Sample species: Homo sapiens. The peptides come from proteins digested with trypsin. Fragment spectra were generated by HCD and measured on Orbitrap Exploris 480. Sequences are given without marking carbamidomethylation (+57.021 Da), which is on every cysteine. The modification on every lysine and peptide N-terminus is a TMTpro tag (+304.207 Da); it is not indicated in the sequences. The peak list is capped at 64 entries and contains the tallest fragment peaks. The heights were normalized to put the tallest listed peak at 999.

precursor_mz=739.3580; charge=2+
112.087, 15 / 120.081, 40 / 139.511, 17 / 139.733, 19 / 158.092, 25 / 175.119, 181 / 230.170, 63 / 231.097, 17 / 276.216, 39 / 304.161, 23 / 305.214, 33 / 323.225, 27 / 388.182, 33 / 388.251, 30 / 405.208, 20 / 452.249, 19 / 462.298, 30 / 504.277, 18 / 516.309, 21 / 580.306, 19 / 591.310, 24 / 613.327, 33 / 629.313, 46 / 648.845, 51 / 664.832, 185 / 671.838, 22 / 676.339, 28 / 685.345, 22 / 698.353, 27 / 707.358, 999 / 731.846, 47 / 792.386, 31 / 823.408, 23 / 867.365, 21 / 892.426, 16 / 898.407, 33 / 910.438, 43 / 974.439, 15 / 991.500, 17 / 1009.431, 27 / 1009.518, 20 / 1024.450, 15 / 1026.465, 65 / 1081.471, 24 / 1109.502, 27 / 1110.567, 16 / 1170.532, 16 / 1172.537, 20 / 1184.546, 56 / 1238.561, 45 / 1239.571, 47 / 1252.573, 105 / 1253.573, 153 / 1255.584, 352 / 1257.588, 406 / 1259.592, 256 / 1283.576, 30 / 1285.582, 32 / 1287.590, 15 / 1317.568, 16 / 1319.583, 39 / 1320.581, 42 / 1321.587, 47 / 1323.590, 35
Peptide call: M[+15.9949]QCFSVTER
Probability correct: 90%
Competing matches: none found
PTMs: oxidation on M1; Monoisotopic mass: 1476.7026 Da; Precursor mass error: -0.8 ppm; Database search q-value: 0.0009; Precursor neutral mass: 1476.701 Da; Stretches of unproven order: C3-F4
Labelled peaks: imm R-NH3 = 112.087, imm F = 120.081, y(1)-NH3 = 158.092, y(1) = 175.119, y(2) = 304.161, tag ion = 305.214, y(3)-NH3 = 388.182, y(3) = 405.208, b(1) = 452.249, y(4) = 504.277, b(2)-CH4SO = 516.309, b(2) = 580.306, y(5) = 591.310, b(3)-CH4SO = 676.339, p-CH4SO^2 = 707.358, b(4)-CH4SO = 823.408, y(7) = 898.407, b(5)-CH4SO = 910.438, b(5) = 974.439, y(8)-NH3 = 1009.431, y(8) = 1026.465, b(8)-H2O = 1285.582